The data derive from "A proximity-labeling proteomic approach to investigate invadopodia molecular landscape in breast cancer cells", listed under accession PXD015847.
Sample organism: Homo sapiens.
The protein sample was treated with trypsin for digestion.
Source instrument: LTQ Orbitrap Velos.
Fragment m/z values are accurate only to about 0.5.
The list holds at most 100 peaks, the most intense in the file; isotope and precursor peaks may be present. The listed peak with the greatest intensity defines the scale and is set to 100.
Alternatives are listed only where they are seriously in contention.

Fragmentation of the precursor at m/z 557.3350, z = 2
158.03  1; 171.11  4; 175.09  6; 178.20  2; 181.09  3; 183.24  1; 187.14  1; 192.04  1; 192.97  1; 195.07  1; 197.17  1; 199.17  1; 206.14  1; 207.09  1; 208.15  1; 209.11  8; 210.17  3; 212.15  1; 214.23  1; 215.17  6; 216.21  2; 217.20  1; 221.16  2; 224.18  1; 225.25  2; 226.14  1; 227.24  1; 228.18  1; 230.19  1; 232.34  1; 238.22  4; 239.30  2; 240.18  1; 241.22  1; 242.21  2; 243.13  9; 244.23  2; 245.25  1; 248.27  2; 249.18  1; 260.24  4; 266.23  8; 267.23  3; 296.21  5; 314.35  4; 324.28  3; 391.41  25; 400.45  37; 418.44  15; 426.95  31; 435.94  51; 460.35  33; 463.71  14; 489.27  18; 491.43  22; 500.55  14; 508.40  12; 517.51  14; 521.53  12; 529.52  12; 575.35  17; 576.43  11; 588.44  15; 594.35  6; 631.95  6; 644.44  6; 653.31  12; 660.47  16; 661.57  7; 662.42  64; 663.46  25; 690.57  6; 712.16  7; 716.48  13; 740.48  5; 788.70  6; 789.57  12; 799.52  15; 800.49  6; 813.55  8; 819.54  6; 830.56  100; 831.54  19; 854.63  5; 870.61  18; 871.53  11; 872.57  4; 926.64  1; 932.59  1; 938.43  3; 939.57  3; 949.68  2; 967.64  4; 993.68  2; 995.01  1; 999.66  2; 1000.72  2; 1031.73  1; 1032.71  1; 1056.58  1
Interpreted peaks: 243.13 = b2, 266.23 = y5++, 215.17 = a2, 296.21 = b3-H2O, 967.64 = b9, 260.24 = y2, 242.21 = y2-H2O, 225.25 = b2-H2O
Peptide: LEALREAAIK, probability 0.98
Mods: none
Precursor error: +0.1 ppm
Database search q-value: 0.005
Protein match: Transmembrane and coiled-coil domain-containing protein 3 (TMCO3, Q6UWJ1)
Taxon: Homo sapiens
Precursor neutral mass: 1112.655 Da
Residues whose order the peaks leave open: L1-E2, A3-R5, E6-A8